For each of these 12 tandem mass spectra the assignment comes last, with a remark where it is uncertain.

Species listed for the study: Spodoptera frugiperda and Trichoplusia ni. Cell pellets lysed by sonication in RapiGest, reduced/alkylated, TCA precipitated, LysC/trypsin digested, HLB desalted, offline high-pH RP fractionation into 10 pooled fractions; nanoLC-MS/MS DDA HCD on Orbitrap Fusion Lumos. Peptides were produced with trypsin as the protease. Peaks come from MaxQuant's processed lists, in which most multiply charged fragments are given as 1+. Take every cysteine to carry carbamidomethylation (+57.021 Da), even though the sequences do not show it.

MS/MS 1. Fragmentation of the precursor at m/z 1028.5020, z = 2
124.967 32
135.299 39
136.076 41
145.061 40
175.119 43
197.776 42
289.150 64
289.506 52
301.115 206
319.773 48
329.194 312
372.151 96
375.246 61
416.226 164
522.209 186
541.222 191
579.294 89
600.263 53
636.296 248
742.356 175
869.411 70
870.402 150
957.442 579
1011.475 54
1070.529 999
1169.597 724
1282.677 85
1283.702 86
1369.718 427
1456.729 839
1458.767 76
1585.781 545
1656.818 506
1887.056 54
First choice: VN[Deamidated]GQAESSLVLSQYYSPGR, 90%
Theoretical neutral mass: 2054.9909 Da
Precursor error: -0.7 ppm
Protein: GPI transamidase component PIG-T (LOC113497015, A0A7E5VVE1)
Peak annotations:
Imm-Y: 136.076
y1: 175.119
int(N[Deamidated]GQ): 301.115
y3: 329.194
int(N[Deamidated]GQA): 372.151
y4: 416.226
y5: 579.294
b6: 600.263
y6: 742.356
b9-H2O: 869.411
y7: 870.402
y8: 957.442
y9: 1070.529
y10: 1169.597
y11: 1282.677
y12: 1369.718
y13: 1456.729
y14: 1585.781
y15: 1656.818

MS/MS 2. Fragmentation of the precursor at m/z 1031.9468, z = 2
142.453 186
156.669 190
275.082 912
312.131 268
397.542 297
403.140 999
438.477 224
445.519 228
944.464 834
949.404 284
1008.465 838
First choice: NCQLSSNYSPETSQTM[Oxidation]AK via the M+1 peak, 55%; alternatively other, 45%
Peak annotations:
b2: 275.082
b3: 403.140
y9-CH4SO: 944.464
y9: 1008.465

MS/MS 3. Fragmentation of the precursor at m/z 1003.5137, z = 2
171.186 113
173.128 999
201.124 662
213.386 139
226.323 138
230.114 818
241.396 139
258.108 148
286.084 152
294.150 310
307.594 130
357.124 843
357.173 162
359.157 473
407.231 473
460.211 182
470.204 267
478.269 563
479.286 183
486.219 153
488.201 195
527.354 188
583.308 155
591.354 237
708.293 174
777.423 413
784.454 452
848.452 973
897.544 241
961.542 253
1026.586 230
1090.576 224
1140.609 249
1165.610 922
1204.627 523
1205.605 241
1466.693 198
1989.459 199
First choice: TVTQEELNELAADIALM[Oxidation]K via the M+1 peak, 99%
Theoretical neutral mass: 2004.0085 Da
Protein: ATP-dependent RNA helicase (LOC113494462, A0A7E5VK78)
Peak annotations:
a2: 173.128
b2: 201.124
int(TQ): 230.114
int(QE): 258.108
y2: 294.150
int(TQE): 359.157
y3: 407.231
y4: 478.269
int(EELN): 486.219
int(TQEE): 488.201
y5-CH4SO: 527.354
y5: 591.354
y7: 777.423
y8-CH4SO: 784.454
y8: 848.452
y9-CH4SO: 897.544
y9: 961.542
y10-CH4SO: 1026.586
y10: 1090.576
y11: 1204.627

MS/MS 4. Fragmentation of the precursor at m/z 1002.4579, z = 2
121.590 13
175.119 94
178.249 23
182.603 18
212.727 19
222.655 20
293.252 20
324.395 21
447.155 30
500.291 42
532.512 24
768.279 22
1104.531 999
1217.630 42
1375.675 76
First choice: YSM[Oxidation]TESAIPETNYPLDR via the M+1 peak, 90%
Theoretical neutral mass: 2001.8990 Da
Peak annotations:
y1: 175.119
y4: 500.291
b7-H2O: 768.279
y9: 1104.531
y10: 1217.630
y12: 1375.675

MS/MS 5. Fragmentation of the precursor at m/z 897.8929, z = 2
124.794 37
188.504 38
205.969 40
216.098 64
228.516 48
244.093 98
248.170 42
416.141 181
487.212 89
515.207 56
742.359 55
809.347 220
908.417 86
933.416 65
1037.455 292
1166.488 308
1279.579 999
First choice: NEDGVLEEVCQQMSR via the M+1 peak, 99%
Theoretical neutral mass: 1792.7720 Da
Protein: Uncharacterized protein LOC113496173 isoform X1 (LOC113496173, A0A7E5VRZ5)
Peak annotations:
a2: 216.098
b2: 244.093
b4: 416.141
b5: 515.207
y6: 809.347
y7: 908.417
y8: 1037.455
y9: 1166.488
y10: 1279.579

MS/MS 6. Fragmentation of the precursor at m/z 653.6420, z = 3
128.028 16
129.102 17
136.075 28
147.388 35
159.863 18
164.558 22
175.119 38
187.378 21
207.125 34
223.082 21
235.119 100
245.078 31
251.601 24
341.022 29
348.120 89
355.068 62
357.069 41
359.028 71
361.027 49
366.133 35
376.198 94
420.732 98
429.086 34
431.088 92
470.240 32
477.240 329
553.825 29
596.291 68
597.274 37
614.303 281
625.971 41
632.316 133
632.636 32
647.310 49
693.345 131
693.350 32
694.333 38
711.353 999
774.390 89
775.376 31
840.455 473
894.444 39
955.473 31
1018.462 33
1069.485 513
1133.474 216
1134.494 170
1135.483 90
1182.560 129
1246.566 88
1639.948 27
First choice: M[Oxidation]RELLDEDDLPHTGSGR via the M+2 peak, 99%
Theoretical neutral mass: 1955.9007 Da
Protein: Cyclin-H (LOC113501981, A0A7E5WFD6)
Peak annotations:
y1: 175.119
int(PH-CO): 207.125
int(PH): 235.119
int(DE): 245.078
y4: 376.198
y9++: 470.240
y5: 477.240
y6-H2O: 596.291
y6-NH3: 597.274
y6: 614.303
parent-NH3+++: 647.310
y7-H2O: 693.345
y7-NH3: 694.333
y7: 711.353
b6: 774.390
b8: 1018.462
b9-CH4SO: 1069.485
b9: 1133.474
b10-CH4SO: 1182.560
b10: 1246.566

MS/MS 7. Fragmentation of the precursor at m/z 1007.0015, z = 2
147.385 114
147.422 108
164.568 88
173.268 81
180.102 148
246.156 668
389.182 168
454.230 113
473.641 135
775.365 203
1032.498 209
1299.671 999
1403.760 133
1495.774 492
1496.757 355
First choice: LM[Oxidation]QEPVPGISAVPSETN[Deamidated]AR, 90%
Theoretical neutral mass: 2011.9885 Da
Precursor error: -0.0 ppm
Protein: SFRICE_005406 (LOC118275175, A0A2H1W6K4)
Peak annotations:
y2: 246.156
b3: 389.182
b4-CH4SO: 454.230
y7: 775.365
y10: 1032.498
y13: 1299.671
y15: 1495.774

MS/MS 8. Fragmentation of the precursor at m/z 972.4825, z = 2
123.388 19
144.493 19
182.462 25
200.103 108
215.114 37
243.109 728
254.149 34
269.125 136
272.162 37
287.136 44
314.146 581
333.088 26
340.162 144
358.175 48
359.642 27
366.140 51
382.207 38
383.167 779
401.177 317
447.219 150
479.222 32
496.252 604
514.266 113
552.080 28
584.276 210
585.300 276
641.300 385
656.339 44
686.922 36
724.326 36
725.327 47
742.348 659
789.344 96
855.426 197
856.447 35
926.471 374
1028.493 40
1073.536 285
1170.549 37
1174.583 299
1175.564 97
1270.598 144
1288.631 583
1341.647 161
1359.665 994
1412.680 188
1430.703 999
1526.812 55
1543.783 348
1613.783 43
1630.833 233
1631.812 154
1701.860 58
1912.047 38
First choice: [Carbamyl]-AQASLAANTFAITGHGENK, 90%
Theoretical neutral mass: 1942.9497 Da
Precursor error: +0.4 ppm
Peak annotations:
int(QA): 200.103
a2: 215.114
b2: 243.109
int(ASL-H2O): 254.149
int(QAS-H2O): 269.125
int(ASL): 272.162
int(QAS): 287.136
b3: 314.146
int(AANT): 358.175
b4-H2O: 383.167
b4: 401.177
y4: 447.219
b5-H2O: 496.252
b5: 514.266
y5: 584.276
b6: 585.300
y6: 641.300
b7: 656.339
y7-NH3: 725.327
y7: 742.348
y8: 855.426
y9: 926.471
y10: 1073.536
y11: 1174.583
y12: 1288.631
y13-H2O: 1341.647
y13: 1359.665
y14-H2O: 1412.680
y14: 1430.703
y15: 1543.783
y16-NH3: 1613.783
y16: 1630.833
y17: 1701.860

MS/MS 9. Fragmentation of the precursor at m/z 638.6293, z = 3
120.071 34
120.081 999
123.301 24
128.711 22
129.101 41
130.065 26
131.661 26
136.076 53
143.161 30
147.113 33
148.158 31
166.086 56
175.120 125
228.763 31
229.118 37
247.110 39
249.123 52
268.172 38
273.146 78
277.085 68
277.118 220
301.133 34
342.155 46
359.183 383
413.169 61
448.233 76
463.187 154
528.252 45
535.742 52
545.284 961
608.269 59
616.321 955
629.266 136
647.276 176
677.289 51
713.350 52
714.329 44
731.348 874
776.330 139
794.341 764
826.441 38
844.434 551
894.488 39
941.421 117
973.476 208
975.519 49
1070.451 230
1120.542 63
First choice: VM[Oxidation]ESPSFFELDAPAW[Oxidation]R, 70%; alternatively other, 30%
Peak annotations:
Imm-F: 120.081
y1: 175.120
int(LD): 229.118
b2: 247.110
int(FE-CO): 249.123
y4++: 273.146
int(M[Oxidation]E): 277.085
int(FE): 277.118
y2-H2O: 359.183
y3: 448.233
b4: 463.187
y4: 545.284
int(PSFFE): 608.269
y5: 616.321
b6-H2O: 629.266
b6: 647.276
y6: 731.348
b7-H2O: 776.330
b7: 794.341
y7: 844.434
y8: 973.476
b9: 1070.451
y9: 1120.542

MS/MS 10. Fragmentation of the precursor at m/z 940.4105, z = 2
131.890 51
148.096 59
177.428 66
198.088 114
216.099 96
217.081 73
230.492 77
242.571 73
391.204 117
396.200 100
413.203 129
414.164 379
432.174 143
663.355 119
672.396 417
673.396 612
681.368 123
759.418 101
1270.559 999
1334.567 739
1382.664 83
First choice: SENTLPICDVDDEPM[Oxidation]K via the M+1 peak, 80%; alternatively SENTLPICDVDDEP[Oxidation]MK via the M+1 peak, 5%
The doubt is over which residue is modified.
Protein: PIN2/TERF1-interacting telomerase inhibitor 1-like (LOC113499369, A0A7E5W5Y4)
Peak annotations (first sequence):
b2: 217.081
y3: 391.204
b4-H2O: 414.164
b4: 432.174
y11-CH4SO: 1270.559
y11: 1334.567

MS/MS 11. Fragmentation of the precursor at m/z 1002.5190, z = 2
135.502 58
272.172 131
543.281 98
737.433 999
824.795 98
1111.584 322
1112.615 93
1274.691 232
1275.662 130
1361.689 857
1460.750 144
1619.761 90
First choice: VSPTSAVSYGSMVPPTAVPR via the M+1 peak, 90%
Theoretical neutral mass: 2002.0194 Da
Protein: Uncharacterized protein LOC113499841 isoform X1 (LOC113499841, A0A7E5W6S0)
Peak annotations:
y2: 272.172
b6: 543.281
y7: 737.433
y11: 1111.584
y13: 1361.689
y14: 1460.750

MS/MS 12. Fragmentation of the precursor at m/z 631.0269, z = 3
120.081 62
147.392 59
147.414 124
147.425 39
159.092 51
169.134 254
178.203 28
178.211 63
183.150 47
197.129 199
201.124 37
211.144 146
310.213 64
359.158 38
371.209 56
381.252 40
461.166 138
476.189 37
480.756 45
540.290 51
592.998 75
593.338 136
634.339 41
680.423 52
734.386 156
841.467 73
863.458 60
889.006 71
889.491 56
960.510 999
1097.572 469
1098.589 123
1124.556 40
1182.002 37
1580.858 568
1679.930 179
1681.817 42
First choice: IPVLAWIHPSSQATITR via the M+1 peak, 99%
Theoretical neutral mass: 1889.0523 Da
Peak annotations:
Imm-W: 159.092
int(PV-CO): 169.134
a2: 183.150
int(PV): 197.129
b2: 211.144
b3: 310.213
int(LAW): 371.209
int(PVLA): 381.252
y9++: 480.756
y10-H2O++: 540.290
y16+++: 592.998
y16+++ isotope: 593.338
b6: 680.423
y13++: 734.386
y8: 863.458
y16++: 889.006
y9: 960.510
y10: 1097.572
y14: 1580.858
y15: 1679.930